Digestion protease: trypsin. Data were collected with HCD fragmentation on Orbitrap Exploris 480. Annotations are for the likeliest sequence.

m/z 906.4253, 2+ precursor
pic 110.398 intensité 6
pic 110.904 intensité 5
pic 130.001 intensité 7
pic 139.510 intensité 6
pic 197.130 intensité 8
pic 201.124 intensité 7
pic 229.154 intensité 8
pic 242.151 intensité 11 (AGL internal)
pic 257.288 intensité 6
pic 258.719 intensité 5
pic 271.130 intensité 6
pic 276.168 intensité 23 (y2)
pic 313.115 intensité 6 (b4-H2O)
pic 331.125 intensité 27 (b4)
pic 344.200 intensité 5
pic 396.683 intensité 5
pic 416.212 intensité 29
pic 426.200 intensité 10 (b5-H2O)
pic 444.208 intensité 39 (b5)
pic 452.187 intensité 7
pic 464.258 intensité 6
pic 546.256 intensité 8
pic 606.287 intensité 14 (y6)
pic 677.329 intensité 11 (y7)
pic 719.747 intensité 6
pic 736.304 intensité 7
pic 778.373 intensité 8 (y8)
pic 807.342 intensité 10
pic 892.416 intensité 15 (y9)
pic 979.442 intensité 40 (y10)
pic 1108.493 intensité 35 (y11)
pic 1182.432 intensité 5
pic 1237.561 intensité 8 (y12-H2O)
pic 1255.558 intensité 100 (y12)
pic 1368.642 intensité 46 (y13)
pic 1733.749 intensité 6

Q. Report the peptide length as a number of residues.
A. 18 amino acid residues.

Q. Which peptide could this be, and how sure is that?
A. SDAGLIFESNTAGGTDTR
Estimated probability: 99%

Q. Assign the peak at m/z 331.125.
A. mz=331.125; ion=b4; description=the first 4 residues (SDAG), charge 1+